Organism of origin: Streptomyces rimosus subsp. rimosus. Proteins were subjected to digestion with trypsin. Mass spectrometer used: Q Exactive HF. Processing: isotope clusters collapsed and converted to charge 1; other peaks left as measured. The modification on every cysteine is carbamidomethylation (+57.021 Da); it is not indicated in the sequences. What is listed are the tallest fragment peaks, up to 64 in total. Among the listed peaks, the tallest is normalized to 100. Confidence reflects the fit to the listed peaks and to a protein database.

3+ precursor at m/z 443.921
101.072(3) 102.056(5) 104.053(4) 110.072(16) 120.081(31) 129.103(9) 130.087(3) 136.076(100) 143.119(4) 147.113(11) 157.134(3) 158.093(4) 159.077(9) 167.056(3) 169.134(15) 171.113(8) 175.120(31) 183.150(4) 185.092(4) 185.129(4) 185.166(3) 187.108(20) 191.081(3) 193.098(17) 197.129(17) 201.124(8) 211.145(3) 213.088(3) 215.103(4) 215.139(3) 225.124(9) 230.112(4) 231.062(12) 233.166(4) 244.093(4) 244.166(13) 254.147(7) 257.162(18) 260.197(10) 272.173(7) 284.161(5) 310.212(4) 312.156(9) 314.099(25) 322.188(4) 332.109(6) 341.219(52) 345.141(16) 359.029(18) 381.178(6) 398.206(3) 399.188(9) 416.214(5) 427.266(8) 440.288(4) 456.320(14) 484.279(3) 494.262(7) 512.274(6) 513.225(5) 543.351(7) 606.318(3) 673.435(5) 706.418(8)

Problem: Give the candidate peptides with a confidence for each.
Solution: TGADVSVIFVPPK
Estimated confidence: high
Runners-up: none

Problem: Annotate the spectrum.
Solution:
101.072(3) [n/a] 102.056(5) [n/a] 104.053(4) [n/a] 110.072(16) [n/a] 120.081(31) [imm(F)] 129.103(9) [y1-H2O] 130.087(3) [y1-NH3] 136.076(100) [n/a] 143.119(4) [n/a] 147.113(11) [y1] 157.134(3) [n/a] 158.093(4) [n/a] 159.077(9) [b2] 167.056(3) [n/a] 169.134(15) [n/a] 171.113(8) [y3++] 175.120(31) [n/a] 183.150(4) [n/a] 185.092(4) [n/a] 185.129(4) [n/a] 185.166(3) [n/a] 187.108(20) [n/a] 191.081(3) [n/a] 193.098(17) [n/a] 197.129(17) [n/a] 201.124(8) [n/a] 211.145(3) [n/a] 213.088(3) [n/a] 215.103(4) [n/a] 215.139(3) [n/a] 225.124(9) [n/a] 230.112(4) [b3] 231.062(12) [n/a] 233.166(4) [n/a] 244.093(4) [int. GAD] 244.166(13) [y2] 254.147(7) [n/a] 257.162(18) [n/a] 260.197(10) [n/a] 272.173(7) [n/a] 284.161(5) [n/a] 310.212(4) [n/a] 312.156(9) [n/a] 314.099(25) [n/a] 322.188(4) [n/a] 332.109(6) [n/a] 341.219(52) [y3] 345.141(16) [b4] 359.029(18) [n/a] 381.178(6) [n/a] 398.206(3) [n/a] 399.188(9) [n/a] 416.214(5) [n/a] 427.266(8) [n/a] 440.288(4) [y4] 456.320(14) [n/a] 484.279(3) [n/a] 494.262(7) [n/a] 512.274(6) [n/a] 513.225(5) [n/a] 543.351(7) [n/a] 606.318(3) [n/a] 673.435(5) [n/a] 706.418(8) [n/a]